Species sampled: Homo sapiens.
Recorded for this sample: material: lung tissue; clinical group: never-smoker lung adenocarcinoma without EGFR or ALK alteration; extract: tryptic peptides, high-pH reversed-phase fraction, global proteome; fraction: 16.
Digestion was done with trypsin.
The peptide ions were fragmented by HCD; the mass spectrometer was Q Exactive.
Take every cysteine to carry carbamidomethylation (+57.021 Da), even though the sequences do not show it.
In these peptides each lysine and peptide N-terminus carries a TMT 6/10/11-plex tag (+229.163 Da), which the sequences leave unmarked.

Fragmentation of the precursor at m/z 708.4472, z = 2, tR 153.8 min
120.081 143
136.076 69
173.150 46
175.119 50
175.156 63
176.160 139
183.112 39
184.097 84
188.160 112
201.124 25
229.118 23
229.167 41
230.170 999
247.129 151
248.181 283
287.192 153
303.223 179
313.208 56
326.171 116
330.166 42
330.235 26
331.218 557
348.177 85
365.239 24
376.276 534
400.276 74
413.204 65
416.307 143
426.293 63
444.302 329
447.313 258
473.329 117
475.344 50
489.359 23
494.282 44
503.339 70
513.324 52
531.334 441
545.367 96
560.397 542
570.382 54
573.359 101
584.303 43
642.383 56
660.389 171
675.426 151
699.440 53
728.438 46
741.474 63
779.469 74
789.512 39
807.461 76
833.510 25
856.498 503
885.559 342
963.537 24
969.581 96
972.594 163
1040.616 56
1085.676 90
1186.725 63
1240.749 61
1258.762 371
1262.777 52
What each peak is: y1 = 376.276, y2 = 447.313, y3 = 560.397, y4 = 675.426, y6 = 885.559, y7 = 972.594, y8 = 1085.676, b1 = 331.218, b2 = 444.302, b3 = 531.334, b5 = 741.474, b6 = 856.498, b7 = 969.581, b8 = 1040.616, b2-18 = 426.293, b3-18 = 513.324, a1 = 303.223, a2 = 416.307, a3 = 503.339, precursor-18^2 = 699.440, int IS-18 = 183.112, int IS = 201.124, int LD = 229.118, int PLD = 326.171, int SPLD = 413.204, cleaved tag = 230.170
Best match: TISPLDLAK
Reliability: near certain, 99%
Mods: only the fixed ones
Share of listed intensity explained: 65%
Cleavages seen: 7 of 8
Species: Homo sapiens
Peptide ends: one end was not made by the enzyme